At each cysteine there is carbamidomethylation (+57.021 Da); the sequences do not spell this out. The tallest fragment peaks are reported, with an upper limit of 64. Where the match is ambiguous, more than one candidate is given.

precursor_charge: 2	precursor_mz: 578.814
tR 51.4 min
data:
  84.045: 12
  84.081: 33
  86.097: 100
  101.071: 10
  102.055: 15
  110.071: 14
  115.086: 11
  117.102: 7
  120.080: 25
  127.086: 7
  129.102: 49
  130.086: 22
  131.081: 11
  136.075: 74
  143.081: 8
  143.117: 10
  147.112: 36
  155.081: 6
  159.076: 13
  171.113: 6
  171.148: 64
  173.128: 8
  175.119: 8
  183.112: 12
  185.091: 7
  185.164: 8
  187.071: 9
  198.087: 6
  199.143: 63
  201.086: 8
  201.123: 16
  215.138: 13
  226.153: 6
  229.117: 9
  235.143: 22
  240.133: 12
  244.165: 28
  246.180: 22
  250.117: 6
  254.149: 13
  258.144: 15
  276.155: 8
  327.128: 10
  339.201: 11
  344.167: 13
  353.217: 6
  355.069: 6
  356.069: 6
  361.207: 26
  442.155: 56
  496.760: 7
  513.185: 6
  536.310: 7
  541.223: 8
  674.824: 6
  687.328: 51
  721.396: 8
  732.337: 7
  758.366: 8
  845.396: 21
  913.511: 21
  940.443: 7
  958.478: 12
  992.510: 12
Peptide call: VVISAPGGN[Deamidated]DVK, probability 95%
Modifications: deamidation on N9
Elemental formula: C50H85N13O18
Backbone bonds with an ion: 7 of 11
Measured neutral mass: 1155.613 Da
Labelled peaks: 86.097 -> Imm-L/I | 171.148 -> a2+ | 199.143 -> b2+ | 442.155 -> internal-PGGN[Deamidated]D | 687.328 -> y7+ | 129.102 -> y1-H2O+ | 147.112 -> y1+ | 84.081 -> Imm-K-NH3 | 361.207 -> y3+ | 246.180 -> y2+ | 130.086 -> y1-NH3+ | 845.396 -> y9+ | 344.167 -> y7++ | 958.478 -> y10+ | 327.128 -> internal-PGGN[Deamidated] | 541.223 -> internal-PGGN[Deamidated]DV | 758.366 -> y8+

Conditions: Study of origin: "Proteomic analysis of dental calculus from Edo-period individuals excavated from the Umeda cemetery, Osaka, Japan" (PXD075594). Sample details: organism: Homo sapiens; material: dental calculus (archaeological). Protein digestion was performed with trypsin. Instrument: Q Exactive Plus; fragmentation: HCD.